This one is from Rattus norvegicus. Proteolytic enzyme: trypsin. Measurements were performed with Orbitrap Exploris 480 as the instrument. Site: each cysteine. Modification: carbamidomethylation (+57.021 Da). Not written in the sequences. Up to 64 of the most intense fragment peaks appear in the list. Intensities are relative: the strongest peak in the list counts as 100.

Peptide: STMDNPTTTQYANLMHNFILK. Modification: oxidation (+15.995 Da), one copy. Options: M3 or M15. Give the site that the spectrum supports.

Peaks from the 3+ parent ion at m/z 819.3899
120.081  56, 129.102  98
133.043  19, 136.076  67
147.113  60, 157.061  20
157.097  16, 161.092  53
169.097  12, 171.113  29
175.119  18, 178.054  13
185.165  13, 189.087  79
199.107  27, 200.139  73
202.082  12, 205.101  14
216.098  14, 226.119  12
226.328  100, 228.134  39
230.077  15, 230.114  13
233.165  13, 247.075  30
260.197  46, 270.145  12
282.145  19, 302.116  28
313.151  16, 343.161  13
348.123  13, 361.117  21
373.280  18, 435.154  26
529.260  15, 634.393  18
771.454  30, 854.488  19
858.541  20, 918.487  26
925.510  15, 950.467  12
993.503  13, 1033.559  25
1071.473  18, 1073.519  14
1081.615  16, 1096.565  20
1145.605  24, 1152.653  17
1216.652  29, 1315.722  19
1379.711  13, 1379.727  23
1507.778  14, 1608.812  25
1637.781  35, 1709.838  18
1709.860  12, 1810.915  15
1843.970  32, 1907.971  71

On the basis of y7 at 918.487, y10 at 1216.652 and y16 at 1907.971, the site that fits is M15, not M3. The modification sits at M15, so the peptide is STMDNPTTTQYANLM(+15.99)HNFILK.

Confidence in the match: 0.99
Peak assignments: {"y1": 147.113, "y2": 260.197, "y3": 373.280, "y5": 634.393, "y6": 771.454, "y7": 918.487, "y9": 1145.605, "y10": 1216.652, "y11": 1379.711, "y12": 1507.778, "y13": 1608.812, "y14": 1709.860, "y15": 1810.915, "y16": 1907.971, "b2": 189.087, "b4": 435.154, "y1-H2O": 129.102, "y7-CH4SO": 854.488, "y9-CH4SO": 1081.615, "y10-CH4SO": 1152.653, "y11-CH4SO": 1315.722, "y16-CH4SO": 1843.970, "b3-H2O": 302.116, "a2": 161.092, "PT-CO internal": 171.113, "PT internal": 199.107, "NL-CO internal": 200.139, "DN-CO internal": 202.082, "NL internal": 228.134, "DN internal": 230.077, "TQ internal": 230.114, "MD internal": 247.075, "NPT internal": 313.151, "TMD internal": 348.123, "MDN internal": 361.117, "PTTTQ internal": 529.260, "imm F": 120.081, "imm Y": 136.076}